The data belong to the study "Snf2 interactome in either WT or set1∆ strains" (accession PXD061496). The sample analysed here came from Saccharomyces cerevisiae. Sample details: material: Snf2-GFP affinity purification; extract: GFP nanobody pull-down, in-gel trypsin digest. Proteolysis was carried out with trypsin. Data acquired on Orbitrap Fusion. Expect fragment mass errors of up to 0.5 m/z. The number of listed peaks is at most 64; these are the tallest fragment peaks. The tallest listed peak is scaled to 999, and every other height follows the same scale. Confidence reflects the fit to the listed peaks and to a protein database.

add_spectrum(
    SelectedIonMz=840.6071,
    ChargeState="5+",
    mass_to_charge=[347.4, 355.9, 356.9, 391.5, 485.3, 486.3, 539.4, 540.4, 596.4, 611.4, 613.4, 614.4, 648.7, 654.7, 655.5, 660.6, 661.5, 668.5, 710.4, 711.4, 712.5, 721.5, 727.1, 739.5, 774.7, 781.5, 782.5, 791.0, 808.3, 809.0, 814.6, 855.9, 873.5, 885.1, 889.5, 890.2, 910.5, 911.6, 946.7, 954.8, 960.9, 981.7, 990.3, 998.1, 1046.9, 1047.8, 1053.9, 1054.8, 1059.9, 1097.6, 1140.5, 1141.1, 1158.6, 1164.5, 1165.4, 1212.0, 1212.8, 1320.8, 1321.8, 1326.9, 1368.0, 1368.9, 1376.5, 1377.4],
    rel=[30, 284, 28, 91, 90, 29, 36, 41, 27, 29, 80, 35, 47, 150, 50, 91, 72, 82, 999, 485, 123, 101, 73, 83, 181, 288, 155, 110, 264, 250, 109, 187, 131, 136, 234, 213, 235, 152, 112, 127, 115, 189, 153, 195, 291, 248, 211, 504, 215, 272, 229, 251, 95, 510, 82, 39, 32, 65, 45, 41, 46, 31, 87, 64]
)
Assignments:
- 485.3: y3 +FYR
- 613.4: y4 +Q
- 710.4: y5 +P
- 355.9: y5++
- 781.5: y6 +A
- 391.5: y6++
- 910.5: y7 +E
- 1320.8: y11
- 774.7: y13++ +VK
- 1212.0: b22++
- 1326.9: b24++ +ND
- 885.1: b24+++
- 1376.5: b25++ +V
- 1140.5: b31+++
- 596.4: y4-NH3
- 981.7: b18-H2O++
- 486.3: y3 M+1
- 614.4: y4 M+1
- 711.4: y5 M+1
- 782.5: y6 M+1
- 911.6: y7 M+1
- 1321.8: y11 M+1
Leading candidate: NPFNKPNIETGENHN[Deamidated]GQSISNENDVKPISIEAPQFYR
Assignment confidence: 45%
Close rivals: N[Deamidated]PFNKPNIETGENHNGQSISNENDVKPISIEAPQFYR (prob. 10%); NPFNKPNIETGEN[Deamidated]HNGQSISNENDVKPISIEAPQFYR (prob. 10%); NPFNKPNIETGENHNGQ[Deamidated]SISNENDVKPISIEAPQFYR (prob. 5%); another sequence or form (prob. 30%)
Localization is not certain.